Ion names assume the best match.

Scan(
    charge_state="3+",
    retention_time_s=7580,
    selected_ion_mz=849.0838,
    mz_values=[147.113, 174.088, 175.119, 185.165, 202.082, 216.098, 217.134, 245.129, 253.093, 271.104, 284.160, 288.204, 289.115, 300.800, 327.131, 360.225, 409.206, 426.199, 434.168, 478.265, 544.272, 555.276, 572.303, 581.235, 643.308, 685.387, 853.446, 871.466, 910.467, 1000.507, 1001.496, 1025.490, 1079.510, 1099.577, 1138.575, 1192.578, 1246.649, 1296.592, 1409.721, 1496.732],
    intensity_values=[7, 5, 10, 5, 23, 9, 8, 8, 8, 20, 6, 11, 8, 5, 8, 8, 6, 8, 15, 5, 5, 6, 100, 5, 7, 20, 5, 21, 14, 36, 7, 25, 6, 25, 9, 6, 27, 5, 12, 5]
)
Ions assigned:
147.113	y1
409.206	y3
643.308	y5
853.446	y7
910.467	y8
1025.490	y9
1138.575	y10
1079.510	b10
1192.578	b11
Call: YKGTTQEVDGLSQIDGPLAYFDK
P(correct): 90%
Mods: none; Molecular formula: C114H173N27O39; Error: -3.5 ppm; Cleavages seen: 9 of 22; Protein: Phospholipid-transporting ATPase (Atp11c, D3ZFC5); Position in protein: 431-453; Measured neutral mass: 2544.230 Da; Residues the ladder does not order: Y1-G10, S12-Q13, P17-L18, A19-Y20, F21-D22

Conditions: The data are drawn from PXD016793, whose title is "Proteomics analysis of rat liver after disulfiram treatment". Sample species: Rattus norvegicus. Sample conditions: strain: Sprague-Dawley; material: liver; treatment: disulfiram; dose: 100 mg/kg body weight; medium: standard diet; time: 12 weeks. The digestion used trypsin. The spectra come from Q Exactive, and fragmentation was by HCD.